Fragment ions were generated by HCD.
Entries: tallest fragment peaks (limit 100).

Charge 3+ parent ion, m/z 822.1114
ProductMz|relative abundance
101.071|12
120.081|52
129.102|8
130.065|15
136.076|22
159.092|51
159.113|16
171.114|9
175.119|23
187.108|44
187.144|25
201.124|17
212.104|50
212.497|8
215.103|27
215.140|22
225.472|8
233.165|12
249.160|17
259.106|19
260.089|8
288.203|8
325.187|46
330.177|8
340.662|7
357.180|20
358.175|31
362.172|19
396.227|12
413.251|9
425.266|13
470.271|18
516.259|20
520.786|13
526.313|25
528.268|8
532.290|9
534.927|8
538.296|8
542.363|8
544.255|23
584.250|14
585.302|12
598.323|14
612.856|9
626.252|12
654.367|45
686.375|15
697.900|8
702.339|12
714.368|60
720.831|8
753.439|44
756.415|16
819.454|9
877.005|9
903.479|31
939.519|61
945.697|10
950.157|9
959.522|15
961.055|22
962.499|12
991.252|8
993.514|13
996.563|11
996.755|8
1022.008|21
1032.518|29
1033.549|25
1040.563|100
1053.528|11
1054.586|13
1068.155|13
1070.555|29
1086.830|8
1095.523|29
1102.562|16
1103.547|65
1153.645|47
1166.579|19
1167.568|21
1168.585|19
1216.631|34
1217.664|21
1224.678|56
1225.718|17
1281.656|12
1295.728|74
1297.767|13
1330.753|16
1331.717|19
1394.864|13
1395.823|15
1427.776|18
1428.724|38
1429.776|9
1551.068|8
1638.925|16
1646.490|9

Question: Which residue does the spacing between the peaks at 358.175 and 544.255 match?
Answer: A residue mass of 186.079, that of tryptophan (W), matches the observed gap of 186.080.

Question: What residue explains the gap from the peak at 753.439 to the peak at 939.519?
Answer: Spacing 186.080 -> tryptophan (W), residue mass 186.079.

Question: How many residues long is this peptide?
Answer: 22 amino acid residues.

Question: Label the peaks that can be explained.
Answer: y1 (175.12) | y2 (288.20) | y3 (425.27) | y4 (526.31) | y5 (654.37) | y6 (753.44) | y7 (939.52) | y7^2+ (470.27) | y8 (1040.56) | y8^2+ (520.79) | y9 (1153.65) | y10 (1224.68) | y10^2+ (612.86) | y11 (1295.73) | y12^2+ (697.90) | y14^2+ (819.45) | y17^2+ (961.06) | b2 (187.11) | b4 (358.18) | b5 (544.26) | b7 (714.37) | b6-17 (584.25) | a2 (159.11) | a4 (330.18) | a5 (516.26) | int. SGN (259.11) | int. LDQ (357.18) | Imm-Q (101.07) | Imm-W (159.09)

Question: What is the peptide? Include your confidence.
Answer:
* VSGNWGLLDQVAALTWVQTHIR: 99%

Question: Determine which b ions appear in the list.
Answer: b2, b4, b5 and b7.

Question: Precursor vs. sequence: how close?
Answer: Since the calculated m/z is 822.1080, the error works out to +4.1 ppm.